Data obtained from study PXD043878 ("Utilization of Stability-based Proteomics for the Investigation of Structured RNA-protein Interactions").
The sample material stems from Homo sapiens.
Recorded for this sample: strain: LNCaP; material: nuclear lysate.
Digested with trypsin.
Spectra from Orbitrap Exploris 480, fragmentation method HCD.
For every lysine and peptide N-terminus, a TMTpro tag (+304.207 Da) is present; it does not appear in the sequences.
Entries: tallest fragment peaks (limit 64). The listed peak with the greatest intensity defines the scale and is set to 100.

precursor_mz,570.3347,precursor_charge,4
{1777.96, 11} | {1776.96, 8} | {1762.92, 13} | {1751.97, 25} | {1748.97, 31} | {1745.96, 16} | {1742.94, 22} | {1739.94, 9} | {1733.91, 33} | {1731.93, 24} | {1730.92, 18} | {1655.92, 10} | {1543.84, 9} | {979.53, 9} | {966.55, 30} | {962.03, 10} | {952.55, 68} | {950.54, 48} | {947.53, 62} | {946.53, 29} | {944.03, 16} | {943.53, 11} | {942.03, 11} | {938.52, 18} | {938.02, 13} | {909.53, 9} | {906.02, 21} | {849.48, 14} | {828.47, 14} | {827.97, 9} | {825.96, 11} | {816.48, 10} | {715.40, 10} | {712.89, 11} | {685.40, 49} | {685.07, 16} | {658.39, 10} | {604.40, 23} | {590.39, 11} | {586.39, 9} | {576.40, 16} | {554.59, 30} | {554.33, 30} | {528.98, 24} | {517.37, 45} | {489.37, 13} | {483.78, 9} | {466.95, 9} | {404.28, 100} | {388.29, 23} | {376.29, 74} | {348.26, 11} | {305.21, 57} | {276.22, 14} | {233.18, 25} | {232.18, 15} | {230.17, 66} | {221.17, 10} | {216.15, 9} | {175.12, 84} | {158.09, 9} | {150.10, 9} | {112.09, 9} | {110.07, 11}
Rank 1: VISM[Oxidation]EKGGNMKR
ID confidence: very strong, 99%
Theoretical neutral mass: 2277.3119 Da
Precursor error: -1.0 ppm
Explained intensity: 46%
Cleavages seen: 7 of 11
Residues the ladder does not order: M4-E5, G8-K11
Fragment annotation: 112.09 = imm. R-NH3 | 158.09 = y_1-NH3 | 175.12 = y_1 | 305.21 = cleaved tag | 376.29 = a_1 | 404.28 = b_1 | 466.95 = y_7 3+ | 483.78 = y_6 2+ | 489.37 = a_2 | 517.37 = b_2 | 554.33 = precursor-CH4SO 4+ | 554.59 = precursor-CH4SO 4+ isotope | 576.40 = a_3 | 586.39 = b_3-H2O | 590.39 = y_2-NH3 | 604.40 = b_3 | 685.40 = b_7 2+ | 816.48 = b_5-CH4SO | 906.02 = y_11-CH4SO 2+ | 909.53 = y_5 | 938.02 = y_11 2+ | 938.52 = y_11 2+ isotope | 966.55 = y_6